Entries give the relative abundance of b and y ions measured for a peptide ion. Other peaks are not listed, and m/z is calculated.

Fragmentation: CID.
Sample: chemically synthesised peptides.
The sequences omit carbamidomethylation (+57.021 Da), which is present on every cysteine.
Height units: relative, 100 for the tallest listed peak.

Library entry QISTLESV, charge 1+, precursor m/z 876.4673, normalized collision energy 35
329.182=3.0[b3] 334.161=2.0[y3] 430.230=4.0[b4] 447.245=2.0[y4]
543.314=19.0[b5] 548.293=8.0[y5] 635.325=15.0[y6] 672.356=50.0[b6]
748.409=3.0[y7] 759.388=100.0[b7]

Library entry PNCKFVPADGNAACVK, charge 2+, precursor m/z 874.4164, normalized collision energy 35
372.134=6.0[b3] 406.212=1.0[y3] 477.249=2.0[y4] 500.229=10.0[b4]
515.245=2.0[b9^2] 548.286=2.0[y5] 647.297=8.0[b5] 662.329=1.0[y6]
719.350=27.0[y7] 746.365=56.0[b6] 751.829=1.0[b14^2] 768.869=8.0[y14^2]
801.364=3.0[b15^2] 825.890=5.0[y15^2] 834.377=4.0[y8] 843.418=10.0[b7]
905.415=2.0[y9] 914.455=2.0[b8] 1002.467=100.0[y10] 1029.482=19.0[b9]
1101.536=24.0[y11] 1248.604=16.0[y12] 1271.584=2.0[b12] 1342.621=2.0[b13]
1376.699=3.0[y13] 1502.651=1.0[b14] 1536.730=1.0[y14]

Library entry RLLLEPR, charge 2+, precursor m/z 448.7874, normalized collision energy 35
175.119=13.0[y1] 272.172=80.0[y2] 383.277=3.0[b3] 401.214=2.0[y3]
496.361=8.0[b4] 514.298=3.0[y4] 625.403=100.0[b5] 627.382=7.0[y5]
722.456=5.0[b6] 740.466=12.0[y6]

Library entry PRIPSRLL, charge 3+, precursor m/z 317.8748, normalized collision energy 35
132.102=12.5[y1] 184.126=12.5[b3^2] 232.653=4.2[b4^2] 254.161=70.8[b2]
276.169=8.3[b5^2] 293.190=100.0[y5^2] 349.732=8.3[y6^2] 354.219=37.5[b6^2]
367.245=58.3[b3] 401.287=20.8[y3] 410.761=66.7[b7^2] 427.782=50.0[y7^2]
488.319=54.2[y4] 585.372=29.2[y5]